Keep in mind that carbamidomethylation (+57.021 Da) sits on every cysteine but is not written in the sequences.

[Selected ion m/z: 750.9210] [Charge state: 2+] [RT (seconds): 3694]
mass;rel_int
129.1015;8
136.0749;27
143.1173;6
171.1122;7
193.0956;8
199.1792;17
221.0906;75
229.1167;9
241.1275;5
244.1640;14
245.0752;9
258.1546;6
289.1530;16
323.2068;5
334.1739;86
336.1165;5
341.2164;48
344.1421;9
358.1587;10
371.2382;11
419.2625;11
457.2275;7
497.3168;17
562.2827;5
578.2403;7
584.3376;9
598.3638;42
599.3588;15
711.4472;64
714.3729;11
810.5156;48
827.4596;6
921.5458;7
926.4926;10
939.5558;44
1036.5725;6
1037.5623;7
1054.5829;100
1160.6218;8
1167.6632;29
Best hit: YGLIDEVITRPPK
Probability correct: 99%
Not ruled out: n/a
Modified residues: none
Monoisotopic mass: 1499.8348 Da
Precursor mass error: -4.9 ppm
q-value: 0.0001
Organism: Nitrospira moscoviensis
Order not fixed by the main ion series: Y1-G2, P12-K13
Labelled peaks:
1054.5829 y9
334.1739 b3
221.0906 b2
711.4472 y6
810.5156 y7
341.2164 y3
939.5558 y8
598.3638 y5
1167.6632 y10
136.0749 imm. Y
497.3168 y4
244.1640 y2
371.2382 internal-ITR
358.1587 internal-IDE
344.1421 internal-DEV
229.1167 internal-ID
584.3376 y10++
245.0752 internal-DE
1160.6218 b10
193.0956 a2
129.1015 y1-H2O
1037.5623 y9-NH3
921.5458 y8-H2O
457.2275 internal-IDEV
171.1122 internal-GL
143.1173 internal-GL-CO
1036.5725 y9-H2O
258.1546 internal-TR
562.2827 b5
323.2068 y3-H2O

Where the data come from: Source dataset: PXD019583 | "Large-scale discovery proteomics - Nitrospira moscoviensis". Material from Nitrospira moscoviensis was analysed. Sample conditions: run type: fraction series; strain: M-1; genome: NZ_CP011801.1; material: cells; medium: NOB mineral salts medium with nitrite; setting: membrane bioreactor, steady state; extract: soluble protein fraction, high pH reversed-phase fractionated; fraction: high pH fraction 4. Digest: trypsin. What were the spectra measured on? Q Exactive.